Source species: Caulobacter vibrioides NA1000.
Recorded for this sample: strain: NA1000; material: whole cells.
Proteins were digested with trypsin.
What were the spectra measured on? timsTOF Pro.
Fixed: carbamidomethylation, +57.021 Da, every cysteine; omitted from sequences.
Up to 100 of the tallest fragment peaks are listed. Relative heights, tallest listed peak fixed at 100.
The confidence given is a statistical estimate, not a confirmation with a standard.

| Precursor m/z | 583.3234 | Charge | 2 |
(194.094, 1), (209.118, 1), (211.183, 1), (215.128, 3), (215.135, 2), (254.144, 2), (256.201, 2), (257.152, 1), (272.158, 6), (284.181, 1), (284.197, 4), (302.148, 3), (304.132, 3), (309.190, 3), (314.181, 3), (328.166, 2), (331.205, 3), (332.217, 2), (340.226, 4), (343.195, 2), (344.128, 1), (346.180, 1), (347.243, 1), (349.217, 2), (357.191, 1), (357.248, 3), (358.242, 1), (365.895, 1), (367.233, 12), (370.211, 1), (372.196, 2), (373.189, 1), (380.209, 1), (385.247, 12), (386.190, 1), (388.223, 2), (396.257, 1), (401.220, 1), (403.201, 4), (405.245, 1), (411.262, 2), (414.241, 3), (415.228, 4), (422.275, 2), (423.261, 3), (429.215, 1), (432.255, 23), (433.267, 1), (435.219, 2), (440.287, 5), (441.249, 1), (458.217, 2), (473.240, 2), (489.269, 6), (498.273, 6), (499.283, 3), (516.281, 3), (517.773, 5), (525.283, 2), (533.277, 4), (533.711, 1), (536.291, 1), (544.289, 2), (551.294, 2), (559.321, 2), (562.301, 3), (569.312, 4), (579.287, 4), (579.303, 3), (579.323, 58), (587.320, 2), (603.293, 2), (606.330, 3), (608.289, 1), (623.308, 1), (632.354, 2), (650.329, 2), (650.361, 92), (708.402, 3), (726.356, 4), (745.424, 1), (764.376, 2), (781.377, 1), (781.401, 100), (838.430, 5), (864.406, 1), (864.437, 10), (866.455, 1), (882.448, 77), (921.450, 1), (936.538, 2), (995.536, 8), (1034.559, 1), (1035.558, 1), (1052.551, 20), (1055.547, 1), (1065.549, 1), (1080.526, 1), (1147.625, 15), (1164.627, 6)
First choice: LGLTMAFTGVR, confident, 99%
Elemental formula: C52H88N14O14S
Monoisotopic mass: 1164.6325 Da
Mass error: -0.2 ppm
Backbone bonds with an ion: 8 of 10
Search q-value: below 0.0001
Protein: Bifunctional purine biosynthesis protein PurH (purH, Q9ABY4)
Position in protein: 515-525
Observed mass: 1164.632 Da
Residues the ladder does not order: G9-R11
Fragment matches:
  781.401 y7
  650.361 y6
  882.448 y8
  579.323 y5
  432.255 y4
  1052.551 y10
  385.247 b4
  367.233 b4-H2O
  864.437 y8-H2O
  995.536 y9
  272.158 int(GLT)
  489.269 y9-H2O++
  498.273 y9++
  517.773 y10-H2O++
  569.312 b6-H2O
  403.201 int(GLTM)
  415.228 y4-NH3
  284.197 b3
  304.132 int(TMA)
  331.205 y3
  414.241 y4-H2O
  562.301 y5-NH3
  314.181 y3-NH3
  516.281 b5
  357.248 a4
  256.201 a3
  328.166 int(LTM-H2O)
  587.320 b6
  632.354 y6-H2O
  764.376 y7-NH3
  346.180 int(LTM)